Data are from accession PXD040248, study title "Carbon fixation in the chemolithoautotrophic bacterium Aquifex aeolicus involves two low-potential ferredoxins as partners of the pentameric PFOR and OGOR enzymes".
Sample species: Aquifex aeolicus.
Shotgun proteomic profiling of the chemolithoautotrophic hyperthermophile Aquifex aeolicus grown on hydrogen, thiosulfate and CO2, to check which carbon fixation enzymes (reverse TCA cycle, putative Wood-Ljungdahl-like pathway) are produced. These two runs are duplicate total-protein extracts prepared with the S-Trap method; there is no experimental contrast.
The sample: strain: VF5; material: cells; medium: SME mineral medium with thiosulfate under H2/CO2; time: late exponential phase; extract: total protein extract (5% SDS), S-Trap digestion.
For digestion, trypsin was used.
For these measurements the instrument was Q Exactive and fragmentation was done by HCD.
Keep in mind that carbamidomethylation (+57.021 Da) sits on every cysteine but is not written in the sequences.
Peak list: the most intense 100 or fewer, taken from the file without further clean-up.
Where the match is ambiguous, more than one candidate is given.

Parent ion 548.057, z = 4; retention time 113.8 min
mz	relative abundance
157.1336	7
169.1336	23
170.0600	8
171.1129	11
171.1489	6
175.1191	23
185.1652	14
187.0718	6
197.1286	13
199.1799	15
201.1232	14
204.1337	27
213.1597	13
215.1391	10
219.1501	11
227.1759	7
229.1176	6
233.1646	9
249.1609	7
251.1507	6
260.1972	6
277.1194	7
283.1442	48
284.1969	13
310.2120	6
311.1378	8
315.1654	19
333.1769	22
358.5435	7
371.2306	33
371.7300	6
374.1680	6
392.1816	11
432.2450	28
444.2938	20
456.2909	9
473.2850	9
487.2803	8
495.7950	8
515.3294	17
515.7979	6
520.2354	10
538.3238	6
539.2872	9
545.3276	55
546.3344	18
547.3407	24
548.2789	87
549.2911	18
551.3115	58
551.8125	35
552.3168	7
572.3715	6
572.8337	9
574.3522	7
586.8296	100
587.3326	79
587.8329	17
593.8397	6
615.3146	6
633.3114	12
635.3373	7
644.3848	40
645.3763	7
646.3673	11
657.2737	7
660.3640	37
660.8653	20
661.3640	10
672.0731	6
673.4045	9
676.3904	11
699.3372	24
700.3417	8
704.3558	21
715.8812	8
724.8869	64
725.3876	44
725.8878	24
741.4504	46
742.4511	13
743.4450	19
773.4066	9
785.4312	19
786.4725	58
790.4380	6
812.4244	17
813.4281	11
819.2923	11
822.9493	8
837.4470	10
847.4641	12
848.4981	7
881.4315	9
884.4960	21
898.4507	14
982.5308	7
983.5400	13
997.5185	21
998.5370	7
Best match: APTLHRPSIQAFEPVLVEGK
Estimated probability: 99%
Formula: C100H161N27O28; Monoisotopic mass: 2188.2004 Da; Explained intensity: 46%; Backbone bonds with an ion: 11 of 19; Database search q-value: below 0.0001; Species: Aquifex aeolicus
Annotated peaks: 204.1337 [y2]; 310.2120 [int(PVL)]; 315.1654 [y3-H2O]; 333.1769 [y3]; 371.2306 [y7 2+]; 371.7300 [y7 2+ 13C]; 374.1680 [int(FEP)]; 432.2450 [y4]; 487.2803 [b9 2+]; 538.3238 [int(PVLVE)]; 545.3276 [y5]; 546.3344 [y5 13C]; 551.3115 [b10 2+]; 551.8125 [b10 2+ 13C]; 552.3168 [b10 2+ 13C2]; 586.8296 [b11 2+]; 587.3326 [b11 2+ 13C]; 587.8329 [b11 2+ 13C2]; 660.3640 [b12 2+]; 660.8653 [b12 2+ 13C]; 661.3640 [b12 2+ 13C2]; 676.3904 [b6]; 715.8812 [b13-H2O 2+]; 724.8869 [b13 2+]; 725.3876 [b13 2+ 13C]; 725.8878 [b13 2+ 13C2]; 741.4504 [y7]; 742.4511 [y7 13C]; 773.4066 [b14 2+]; 822.9493 [b15 2+]